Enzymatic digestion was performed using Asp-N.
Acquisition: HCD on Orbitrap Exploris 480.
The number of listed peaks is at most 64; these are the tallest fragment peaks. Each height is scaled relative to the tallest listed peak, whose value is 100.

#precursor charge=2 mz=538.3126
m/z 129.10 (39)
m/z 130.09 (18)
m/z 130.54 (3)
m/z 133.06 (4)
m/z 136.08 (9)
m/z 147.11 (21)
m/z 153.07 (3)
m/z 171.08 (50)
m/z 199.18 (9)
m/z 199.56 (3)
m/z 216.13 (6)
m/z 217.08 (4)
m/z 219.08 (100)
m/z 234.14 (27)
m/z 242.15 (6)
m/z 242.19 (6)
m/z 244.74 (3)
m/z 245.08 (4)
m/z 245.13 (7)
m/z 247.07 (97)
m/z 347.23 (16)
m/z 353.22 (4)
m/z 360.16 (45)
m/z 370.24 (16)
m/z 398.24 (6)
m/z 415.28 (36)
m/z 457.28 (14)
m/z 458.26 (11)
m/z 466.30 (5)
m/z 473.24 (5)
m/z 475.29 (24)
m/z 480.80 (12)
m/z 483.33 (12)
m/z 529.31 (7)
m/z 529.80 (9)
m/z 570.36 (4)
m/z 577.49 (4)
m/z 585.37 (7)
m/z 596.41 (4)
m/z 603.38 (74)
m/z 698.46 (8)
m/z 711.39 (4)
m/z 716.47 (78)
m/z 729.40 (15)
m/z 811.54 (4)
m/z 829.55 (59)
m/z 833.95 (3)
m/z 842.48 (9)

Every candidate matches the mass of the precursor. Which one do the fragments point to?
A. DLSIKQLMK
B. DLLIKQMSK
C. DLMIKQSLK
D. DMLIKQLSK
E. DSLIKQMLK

Choose D, DMLIKQLSK. The matched b and y ions number 2 for A, 4 for B, 9 for C, 14 for D and 2 for E.

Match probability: 0.99
Peak identities:
m/z 129.10: y1-H2O+
m/z 130.09: y1-NH3+
m/z 147.11: y1+
m/z 216.13: y2-H2O+
m/z 219.08: a2+
m/z 234.14: y2+
m/z 242.15: int. QL
m/z 242.19: int. IK
m/z 245.13: int. ML
m/z 247.07: b2+
m/z 347.23: y3+
m/z 360.16: b3+
m/z 370.24: int. IKQ
m/z 415.28: y7++
m/z 457.28: y4-H2O+
m/z 458.26: y4-NH3+
m/z 473.24: b4+
m/z 475.29: y4+
m/z 480.80: y8++
m/z 483.33: int. LIKQ
m/z 529.31: precursor-H2O++
m/z 529.80: precursor-NH3++
m/z 585.37: y5-H2O+
m/z 603.38: y5+
m/z 698.46: y6-H2O+
m/z 711.39: b6-H2O+
m/z 716.47: y6+
m/z 729.40: b6+
m/z 811.54: y7-H2O+
m/z 829.55: y7+
m/z 842.48: b7+